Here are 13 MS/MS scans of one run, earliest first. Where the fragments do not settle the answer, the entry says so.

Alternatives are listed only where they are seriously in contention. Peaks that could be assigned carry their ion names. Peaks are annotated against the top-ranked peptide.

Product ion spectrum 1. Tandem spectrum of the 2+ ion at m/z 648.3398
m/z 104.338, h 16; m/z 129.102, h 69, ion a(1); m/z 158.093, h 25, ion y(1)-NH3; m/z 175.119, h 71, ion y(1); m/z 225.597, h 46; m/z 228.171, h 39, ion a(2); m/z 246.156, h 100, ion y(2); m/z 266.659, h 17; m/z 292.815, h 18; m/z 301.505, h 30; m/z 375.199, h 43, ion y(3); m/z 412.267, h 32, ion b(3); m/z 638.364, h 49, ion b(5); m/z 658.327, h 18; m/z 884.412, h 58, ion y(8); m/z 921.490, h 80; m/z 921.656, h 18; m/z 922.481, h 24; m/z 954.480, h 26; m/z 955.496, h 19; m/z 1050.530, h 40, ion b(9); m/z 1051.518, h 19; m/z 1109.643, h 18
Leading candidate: [Carbamidomethyl]-VVRPEPADEAR
Confidence in the match: medium

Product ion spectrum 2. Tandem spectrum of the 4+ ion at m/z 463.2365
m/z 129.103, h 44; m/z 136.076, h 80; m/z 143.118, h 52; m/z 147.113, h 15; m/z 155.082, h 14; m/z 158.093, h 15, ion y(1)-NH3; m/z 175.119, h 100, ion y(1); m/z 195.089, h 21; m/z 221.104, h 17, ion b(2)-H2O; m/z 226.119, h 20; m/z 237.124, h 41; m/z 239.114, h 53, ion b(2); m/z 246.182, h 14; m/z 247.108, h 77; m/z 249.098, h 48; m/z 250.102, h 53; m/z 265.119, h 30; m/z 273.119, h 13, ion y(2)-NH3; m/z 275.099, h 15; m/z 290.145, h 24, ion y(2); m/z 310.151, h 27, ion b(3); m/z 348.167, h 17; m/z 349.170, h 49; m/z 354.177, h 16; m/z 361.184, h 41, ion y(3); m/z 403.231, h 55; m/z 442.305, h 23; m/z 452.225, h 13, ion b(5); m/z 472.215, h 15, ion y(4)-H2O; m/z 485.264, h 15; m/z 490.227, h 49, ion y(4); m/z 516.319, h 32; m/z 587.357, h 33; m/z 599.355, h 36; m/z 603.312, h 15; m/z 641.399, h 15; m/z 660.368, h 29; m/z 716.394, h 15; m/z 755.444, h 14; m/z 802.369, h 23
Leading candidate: THAAAVLGHSGAGEVEADR picked at isotope +2
Confidence in the match: fairly high
Matched intensity: 29%
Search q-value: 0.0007
Order taken from the database: T1-H2, V6-V15

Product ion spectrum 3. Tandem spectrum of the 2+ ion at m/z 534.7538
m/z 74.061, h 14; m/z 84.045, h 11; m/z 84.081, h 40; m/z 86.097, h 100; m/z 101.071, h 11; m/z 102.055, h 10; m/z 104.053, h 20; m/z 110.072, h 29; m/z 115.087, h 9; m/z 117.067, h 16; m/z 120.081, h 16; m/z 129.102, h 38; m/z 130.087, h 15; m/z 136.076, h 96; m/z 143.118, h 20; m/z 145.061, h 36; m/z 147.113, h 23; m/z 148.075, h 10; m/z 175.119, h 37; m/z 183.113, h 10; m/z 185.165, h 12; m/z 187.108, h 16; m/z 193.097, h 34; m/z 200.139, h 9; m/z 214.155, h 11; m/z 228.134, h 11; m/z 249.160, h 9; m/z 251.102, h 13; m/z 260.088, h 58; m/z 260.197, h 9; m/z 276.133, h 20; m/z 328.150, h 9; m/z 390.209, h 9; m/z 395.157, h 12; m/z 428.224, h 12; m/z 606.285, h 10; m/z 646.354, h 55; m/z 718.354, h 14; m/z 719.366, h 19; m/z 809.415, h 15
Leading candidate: unassigned

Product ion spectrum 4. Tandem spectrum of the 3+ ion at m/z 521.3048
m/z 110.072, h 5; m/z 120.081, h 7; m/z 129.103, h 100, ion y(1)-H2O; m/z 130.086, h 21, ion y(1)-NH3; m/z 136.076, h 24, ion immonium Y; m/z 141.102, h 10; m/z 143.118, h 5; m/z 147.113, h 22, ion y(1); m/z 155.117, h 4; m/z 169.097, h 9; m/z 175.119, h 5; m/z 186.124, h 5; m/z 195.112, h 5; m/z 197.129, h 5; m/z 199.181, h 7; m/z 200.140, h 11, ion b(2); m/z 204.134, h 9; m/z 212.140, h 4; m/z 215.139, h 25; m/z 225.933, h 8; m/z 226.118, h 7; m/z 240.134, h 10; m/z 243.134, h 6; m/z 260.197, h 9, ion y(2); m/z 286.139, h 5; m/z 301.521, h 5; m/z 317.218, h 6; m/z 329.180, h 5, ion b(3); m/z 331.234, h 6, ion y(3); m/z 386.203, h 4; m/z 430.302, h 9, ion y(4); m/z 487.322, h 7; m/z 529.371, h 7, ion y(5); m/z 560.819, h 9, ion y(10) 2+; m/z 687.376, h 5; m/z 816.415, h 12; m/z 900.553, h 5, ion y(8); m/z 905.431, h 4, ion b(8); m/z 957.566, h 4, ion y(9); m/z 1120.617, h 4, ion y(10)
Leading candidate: AKEIYGAD[Carbamidomethyl]KVVALK
Confidence in the match: low
Lower-ranked matches: AKEIYGADK[Carbamidomethyl]VVALK (very low)

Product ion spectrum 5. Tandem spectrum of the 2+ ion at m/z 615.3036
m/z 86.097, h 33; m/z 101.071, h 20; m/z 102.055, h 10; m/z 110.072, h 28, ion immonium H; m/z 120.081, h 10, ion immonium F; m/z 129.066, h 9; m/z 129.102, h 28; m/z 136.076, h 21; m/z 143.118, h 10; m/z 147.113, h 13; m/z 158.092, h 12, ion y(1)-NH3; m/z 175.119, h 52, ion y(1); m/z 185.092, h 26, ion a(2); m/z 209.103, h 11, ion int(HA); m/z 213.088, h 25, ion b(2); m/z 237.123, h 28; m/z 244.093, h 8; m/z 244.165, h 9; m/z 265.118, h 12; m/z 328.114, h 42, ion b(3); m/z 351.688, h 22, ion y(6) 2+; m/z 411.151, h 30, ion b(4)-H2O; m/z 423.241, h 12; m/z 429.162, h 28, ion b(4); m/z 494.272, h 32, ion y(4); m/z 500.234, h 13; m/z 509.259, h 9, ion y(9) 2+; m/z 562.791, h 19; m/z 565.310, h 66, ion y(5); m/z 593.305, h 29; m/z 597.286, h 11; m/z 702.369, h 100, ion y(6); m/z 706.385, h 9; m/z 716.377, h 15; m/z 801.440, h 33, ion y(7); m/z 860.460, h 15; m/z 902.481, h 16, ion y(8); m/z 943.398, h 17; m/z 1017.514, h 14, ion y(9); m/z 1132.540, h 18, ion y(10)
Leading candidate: PDDTVHAAFTR
Confidence in the match: high
Matched intensity: 63%
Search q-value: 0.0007
Order taken from the database: A8-T10

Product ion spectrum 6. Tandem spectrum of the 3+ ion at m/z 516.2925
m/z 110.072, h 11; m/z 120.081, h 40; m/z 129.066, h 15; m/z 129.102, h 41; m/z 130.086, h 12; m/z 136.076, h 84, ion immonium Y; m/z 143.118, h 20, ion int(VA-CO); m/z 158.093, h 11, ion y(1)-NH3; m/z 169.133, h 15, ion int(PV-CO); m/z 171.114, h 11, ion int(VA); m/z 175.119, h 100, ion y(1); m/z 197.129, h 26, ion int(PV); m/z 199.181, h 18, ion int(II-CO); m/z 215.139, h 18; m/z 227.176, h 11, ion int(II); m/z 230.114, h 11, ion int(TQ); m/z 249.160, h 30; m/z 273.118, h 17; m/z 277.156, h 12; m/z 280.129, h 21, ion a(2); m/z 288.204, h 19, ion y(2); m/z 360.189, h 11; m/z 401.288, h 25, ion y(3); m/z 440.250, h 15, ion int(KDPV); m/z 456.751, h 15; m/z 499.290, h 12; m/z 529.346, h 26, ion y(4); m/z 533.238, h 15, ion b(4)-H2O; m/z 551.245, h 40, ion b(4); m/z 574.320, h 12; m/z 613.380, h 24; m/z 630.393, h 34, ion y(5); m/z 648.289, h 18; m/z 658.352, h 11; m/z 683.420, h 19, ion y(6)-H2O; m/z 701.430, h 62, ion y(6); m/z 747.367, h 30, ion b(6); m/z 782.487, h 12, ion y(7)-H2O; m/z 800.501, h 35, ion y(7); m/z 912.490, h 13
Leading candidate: [Carbamidomethyl]-SYKDPVVATQIIR
Confidence in the match: medium
Lower-ranked matches: SYK[Carbamidomethyl]DPVVATQIIR (very low)

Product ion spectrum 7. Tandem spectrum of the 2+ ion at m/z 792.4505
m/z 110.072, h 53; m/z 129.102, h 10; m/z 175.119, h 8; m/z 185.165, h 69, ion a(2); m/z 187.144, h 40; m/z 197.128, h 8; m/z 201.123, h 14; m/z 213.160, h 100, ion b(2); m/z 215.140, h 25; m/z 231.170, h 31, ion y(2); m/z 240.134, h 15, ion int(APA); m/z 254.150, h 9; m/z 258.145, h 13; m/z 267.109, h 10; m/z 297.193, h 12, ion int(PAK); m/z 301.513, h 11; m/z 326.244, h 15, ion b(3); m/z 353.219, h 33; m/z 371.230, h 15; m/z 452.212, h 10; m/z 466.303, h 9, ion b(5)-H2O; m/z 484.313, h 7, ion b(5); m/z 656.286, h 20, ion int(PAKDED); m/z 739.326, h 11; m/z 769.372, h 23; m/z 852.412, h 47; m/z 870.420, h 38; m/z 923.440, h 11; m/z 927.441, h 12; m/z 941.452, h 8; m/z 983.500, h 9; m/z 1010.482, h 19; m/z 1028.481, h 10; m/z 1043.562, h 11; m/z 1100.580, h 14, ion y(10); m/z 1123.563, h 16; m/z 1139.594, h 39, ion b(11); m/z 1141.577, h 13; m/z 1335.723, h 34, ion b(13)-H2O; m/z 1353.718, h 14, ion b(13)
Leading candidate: VLISAPAKDEDITIV
Confidence in the match: fairly high
Matched intensity: 44%
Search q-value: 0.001
Order taken from the database: V1-L2, S4-A5, P6-D11, I12-T13, I14-V15

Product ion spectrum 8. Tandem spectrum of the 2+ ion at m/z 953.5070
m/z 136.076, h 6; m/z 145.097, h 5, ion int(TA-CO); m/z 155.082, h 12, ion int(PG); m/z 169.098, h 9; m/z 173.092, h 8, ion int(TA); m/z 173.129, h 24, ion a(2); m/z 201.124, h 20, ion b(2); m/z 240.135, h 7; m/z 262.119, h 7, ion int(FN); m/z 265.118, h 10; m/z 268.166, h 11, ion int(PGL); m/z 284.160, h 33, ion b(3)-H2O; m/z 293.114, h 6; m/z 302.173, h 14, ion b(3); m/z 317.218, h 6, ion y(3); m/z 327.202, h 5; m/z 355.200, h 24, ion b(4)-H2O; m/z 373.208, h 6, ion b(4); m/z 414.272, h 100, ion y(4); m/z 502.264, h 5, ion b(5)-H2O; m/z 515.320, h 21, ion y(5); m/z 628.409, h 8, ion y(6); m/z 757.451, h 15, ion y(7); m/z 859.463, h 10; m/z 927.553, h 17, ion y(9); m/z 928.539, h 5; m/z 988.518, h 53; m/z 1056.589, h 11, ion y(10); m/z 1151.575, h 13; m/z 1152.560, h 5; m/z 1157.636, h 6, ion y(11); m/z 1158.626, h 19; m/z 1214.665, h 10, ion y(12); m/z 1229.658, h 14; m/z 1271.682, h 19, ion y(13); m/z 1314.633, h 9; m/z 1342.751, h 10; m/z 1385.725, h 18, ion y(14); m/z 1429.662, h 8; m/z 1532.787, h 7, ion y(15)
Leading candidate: SLTAFNGGTEGIELTPGLK picked at isotope +1
Confidence in the match: high
Matched intensity: 68%
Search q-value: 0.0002
Order taken from the database: S1-L2, G11-I12, G17-K19

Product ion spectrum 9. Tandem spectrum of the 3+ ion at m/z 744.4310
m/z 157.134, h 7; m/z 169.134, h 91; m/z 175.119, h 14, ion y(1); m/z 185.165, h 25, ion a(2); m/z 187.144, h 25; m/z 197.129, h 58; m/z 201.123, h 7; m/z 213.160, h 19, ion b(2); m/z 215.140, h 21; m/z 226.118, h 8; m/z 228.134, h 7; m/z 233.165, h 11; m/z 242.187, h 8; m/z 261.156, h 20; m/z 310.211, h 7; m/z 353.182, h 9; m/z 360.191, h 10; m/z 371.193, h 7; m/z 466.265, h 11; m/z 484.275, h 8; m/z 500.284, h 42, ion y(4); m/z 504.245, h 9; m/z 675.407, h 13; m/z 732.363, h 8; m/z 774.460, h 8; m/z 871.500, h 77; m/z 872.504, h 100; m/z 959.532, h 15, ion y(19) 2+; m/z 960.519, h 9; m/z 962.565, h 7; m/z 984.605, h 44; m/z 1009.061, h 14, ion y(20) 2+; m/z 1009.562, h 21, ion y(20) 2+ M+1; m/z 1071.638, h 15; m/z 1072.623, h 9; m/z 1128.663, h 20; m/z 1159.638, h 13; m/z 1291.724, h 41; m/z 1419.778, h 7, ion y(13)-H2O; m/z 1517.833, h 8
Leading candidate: IVVGGPGVLSVLRPAAQDPVER picked at isotope +2
Confidence in the match: low

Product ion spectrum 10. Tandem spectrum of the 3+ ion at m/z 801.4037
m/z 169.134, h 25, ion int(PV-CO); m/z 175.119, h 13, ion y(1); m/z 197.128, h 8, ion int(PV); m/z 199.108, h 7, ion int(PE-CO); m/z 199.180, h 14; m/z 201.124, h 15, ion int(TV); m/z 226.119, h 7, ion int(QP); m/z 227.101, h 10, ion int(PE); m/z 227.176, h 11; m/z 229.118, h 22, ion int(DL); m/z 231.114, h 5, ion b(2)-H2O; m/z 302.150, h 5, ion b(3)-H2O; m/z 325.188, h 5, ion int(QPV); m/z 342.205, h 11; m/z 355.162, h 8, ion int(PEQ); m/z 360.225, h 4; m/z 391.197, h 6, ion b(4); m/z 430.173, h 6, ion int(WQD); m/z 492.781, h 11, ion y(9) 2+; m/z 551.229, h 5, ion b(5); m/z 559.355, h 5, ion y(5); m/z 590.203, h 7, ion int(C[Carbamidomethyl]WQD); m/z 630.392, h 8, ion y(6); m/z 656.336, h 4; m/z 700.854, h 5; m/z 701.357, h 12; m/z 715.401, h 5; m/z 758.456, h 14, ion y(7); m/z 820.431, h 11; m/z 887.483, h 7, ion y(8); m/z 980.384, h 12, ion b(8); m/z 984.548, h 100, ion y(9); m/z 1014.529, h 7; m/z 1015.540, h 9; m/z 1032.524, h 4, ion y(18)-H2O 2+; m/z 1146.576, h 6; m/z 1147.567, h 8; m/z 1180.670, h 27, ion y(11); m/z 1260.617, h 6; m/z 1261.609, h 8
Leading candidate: FTAAC[Carbamidomethyl]WQDLQPVPEQAALTVR picked at isotope +1
Confidence in the match: fairly high
Lower-ranked matches: FTAAC[Carbamidomethyl]WQDLQ[Deamidated]PVPEQAALTVR (very low)
Matched intensity: 73%
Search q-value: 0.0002
Order taken from the database: F1-A4, W6-D8, L9-Q10, P11-V12, A17-V20

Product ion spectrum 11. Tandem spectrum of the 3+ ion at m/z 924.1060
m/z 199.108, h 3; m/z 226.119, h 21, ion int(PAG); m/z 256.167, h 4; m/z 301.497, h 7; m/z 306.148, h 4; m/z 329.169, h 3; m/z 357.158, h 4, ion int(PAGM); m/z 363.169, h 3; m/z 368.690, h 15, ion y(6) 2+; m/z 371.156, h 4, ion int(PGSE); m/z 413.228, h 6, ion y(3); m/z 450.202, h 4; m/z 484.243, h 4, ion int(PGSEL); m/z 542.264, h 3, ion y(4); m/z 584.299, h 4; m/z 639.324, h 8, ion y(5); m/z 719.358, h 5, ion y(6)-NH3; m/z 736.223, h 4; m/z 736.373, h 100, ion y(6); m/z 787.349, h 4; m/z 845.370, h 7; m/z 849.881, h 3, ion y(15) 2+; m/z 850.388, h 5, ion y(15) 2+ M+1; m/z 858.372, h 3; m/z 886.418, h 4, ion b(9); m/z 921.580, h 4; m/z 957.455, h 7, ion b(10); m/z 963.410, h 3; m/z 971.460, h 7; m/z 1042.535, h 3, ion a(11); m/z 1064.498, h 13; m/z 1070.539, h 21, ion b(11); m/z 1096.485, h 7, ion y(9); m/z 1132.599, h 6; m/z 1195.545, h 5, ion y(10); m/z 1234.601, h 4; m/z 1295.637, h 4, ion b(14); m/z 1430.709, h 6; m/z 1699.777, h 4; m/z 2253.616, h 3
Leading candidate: VPGSELSTDALPAGMFVNMDPPEHTR picked at isotope +2
Confidence in the match: fairly high
Matched intensity: 70%
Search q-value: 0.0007
Order taken from the database: V1-D9, P12-G14, M15-F16, N18-D20, H24-R26

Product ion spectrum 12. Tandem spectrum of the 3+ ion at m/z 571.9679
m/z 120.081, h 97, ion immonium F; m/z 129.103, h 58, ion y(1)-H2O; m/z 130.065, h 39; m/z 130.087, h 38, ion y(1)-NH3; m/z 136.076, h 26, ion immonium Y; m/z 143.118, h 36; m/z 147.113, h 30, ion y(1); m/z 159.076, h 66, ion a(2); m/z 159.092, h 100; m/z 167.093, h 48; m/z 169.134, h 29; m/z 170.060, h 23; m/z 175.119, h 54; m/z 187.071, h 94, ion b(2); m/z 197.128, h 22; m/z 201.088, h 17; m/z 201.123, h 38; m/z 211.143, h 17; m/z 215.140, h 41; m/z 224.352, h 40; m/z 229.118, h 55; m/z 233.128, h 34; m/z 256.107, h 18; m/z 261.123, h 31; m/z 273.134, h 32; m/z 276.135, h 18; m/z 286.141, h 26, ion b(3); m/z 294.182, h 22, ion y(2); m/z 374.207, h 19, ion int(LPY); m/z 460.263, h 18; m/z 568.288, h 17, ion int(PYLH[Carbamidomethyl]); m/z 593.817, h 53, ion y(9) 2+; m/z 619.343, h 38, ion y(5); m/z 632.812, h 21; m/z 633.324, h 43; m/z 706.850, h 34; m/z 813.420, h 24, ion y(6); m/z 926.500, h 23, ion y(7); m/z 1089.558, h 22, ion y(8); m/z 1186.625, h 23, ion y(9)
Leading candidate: DAVELPYLH[Carbamidomethyl]PDLFK
Confidence in the match: medium

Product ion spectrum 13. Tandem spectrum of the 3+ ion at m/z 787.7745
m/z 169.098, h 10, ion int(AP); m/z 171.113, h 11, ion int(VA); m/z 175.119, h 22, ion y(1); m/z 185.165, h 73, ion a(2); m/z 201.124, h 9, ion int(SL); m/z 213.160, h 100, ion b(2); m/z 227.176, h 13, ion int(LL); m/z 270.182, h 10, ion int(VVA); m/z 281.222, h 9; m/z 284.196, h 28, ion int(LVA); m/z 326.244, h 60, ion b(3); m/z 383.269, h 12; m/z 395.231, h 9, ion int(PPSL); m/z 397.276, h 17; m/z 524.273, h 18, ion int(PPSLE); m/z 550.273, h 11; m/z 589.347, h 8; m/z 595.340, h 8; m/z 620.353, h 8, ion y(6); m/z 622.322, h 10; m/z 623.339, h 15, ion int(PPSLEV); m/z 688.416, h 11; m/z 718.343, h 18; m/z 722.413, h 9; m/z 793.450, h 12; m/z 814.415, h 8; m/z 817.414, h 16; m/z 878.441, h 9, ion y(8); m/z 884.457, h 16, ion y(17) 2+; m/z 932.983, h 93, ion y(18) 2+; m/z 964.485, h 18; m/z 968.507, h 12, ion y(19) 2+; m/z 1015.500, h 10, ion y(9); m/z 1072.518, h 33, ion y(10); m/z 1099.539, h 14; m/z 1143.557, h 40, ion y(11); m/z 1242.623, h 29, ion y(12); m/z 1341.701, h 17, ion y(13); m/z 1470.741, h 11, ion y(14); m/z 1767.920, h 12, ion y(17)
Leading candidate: VLLVAPPSLEVVAGHEEVAGFAR picked at isotope +1
Confidence in the match: high
Matched intensity: 79%
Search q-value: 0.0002
Order taken from the database: V1-L2, P7-L9, V18-A22

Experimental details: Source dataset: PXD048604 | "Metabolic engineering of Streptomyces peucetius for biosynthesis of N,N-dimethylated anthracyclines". The sample material stems from Streptomyces peucetius subsp. caesius. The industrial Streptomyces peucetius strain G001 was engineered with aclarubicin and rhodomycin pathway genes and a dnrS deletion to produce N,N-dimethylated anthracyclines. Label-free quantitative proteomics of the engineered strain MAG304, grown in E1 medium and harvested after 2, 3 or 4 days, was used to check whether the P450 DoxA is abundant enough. Peptides were generated by digestion with trypsin. Run on Q Exactive HF, fragmented with HCD.